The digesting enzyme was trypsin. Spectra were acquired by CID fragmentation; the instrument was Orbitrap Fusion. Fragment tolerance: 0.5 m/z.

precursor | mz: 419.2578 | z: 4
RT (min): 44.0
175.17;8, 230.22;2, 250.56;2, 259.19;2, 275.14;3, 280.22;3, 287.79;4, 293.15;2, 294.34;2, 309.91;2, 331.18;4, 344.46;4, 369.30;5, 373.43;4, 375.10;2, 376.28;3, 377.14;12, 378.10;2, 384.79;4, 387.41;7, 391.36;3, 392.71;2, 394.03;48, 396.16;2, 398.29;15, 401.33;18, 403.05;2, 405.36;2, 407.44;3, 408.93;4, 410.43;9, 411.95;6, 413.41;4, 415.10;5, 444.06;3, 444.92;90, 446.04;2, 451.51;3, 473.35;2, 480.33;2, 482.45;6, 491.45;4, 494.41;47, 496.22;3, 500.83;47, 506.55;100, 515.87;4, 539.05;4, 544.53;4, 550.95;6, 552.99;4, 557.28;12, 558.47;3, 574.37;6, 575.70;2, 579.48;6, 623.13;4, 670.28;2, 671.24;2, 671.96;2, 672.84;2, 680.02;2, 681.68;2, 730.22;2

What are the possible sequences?
[+229.1629]-K[+229.1629]GEDVLGSVRR
Reliability: firm

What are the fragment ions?
175.17 y1; 331.18 y2; 574.37 y5; 287.79 y5++; 394.03 y7++; 515.87 y9++; 444.92 b4++; 494.41 b5++; 500.83 b10+++; 557.28 y5-NH3; 558.47 y5-NH3 isotope

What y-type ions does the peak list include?
y1, y2, y5, y7 and y9.

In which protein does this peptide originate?
Methionine--tRNA ligase, cytoplasmic (MARS1, P56192), residues 109 to 119.

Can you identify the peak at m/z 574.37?
The m/z 574.37 peak is y5, meaning the last 5 residues (GSVRR), charge 1+.